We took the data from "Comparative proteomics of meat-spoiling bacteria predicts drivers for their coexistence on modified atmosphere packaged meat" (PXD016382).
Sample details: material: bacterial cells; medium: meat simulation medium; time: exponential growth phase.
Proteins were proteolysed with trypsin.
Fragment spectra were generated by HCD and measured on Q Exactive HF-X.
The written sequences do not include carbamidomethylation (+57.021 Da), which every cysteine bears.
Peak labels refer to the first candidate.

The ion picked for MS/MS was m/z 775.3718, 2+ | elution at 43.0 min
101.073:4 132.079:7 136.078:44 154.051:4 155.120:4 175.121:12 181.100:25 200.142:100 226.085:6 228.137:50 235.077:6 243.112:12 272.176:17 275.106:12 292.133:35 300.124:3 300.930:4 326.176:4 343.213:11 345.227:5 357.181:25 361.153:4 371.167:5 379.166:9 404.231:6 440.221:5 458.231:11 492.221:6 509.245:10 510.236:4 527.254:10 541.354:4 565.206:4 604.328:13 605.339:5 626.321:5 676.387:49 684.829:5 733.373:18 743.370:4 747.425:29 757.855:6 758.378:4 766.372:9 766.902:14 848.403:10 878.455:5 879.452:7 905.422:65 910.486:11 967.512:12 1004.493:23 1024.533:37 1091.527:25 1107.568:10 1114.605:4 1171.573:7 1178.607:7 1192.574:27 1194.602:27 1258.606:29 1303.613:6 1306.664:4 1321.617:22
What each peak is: y1 +R (175.121), y3 +AV (345.227), y6 +PSF (676.387), y7 +A (747.425), y8 +Y (910.486), y9 +G (967.512), y10 +G (1024.533), y11 +M(ox) (1171.573), y12 +S (1258.606), b2 +YQ (292.133), b3 +S (379.166), y11-CH4SO (1107.568), y12-CH4SO (1194.602), y13-H2O++ (684.829), b2-NH3 (275.106), b3-H2O (361.153), prec-CH4SO++ (743.370), imm. Q (101.073), imm. Y (136.078)
Peptide candidates: {"YQSM(ox)GGYAPSFAVR": "very high"}
Modified residues: oxidation on M4; Elemental formula: C69H100N18O21S; Precursor mass error: +16.7 ppm; Matched intensity: 36%; Bond coverage: 9 of 13; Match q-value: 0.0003; Protein: NlpC/P60 family protein (RAK27_03750, A0AAW9JR37); Residues: 381-394; Organism: Carnobacterium maltaromaticum; Observed mass: 1548.729 Da; Residues the ladder does not order: Y1-Q2, P9-F11, A12-V13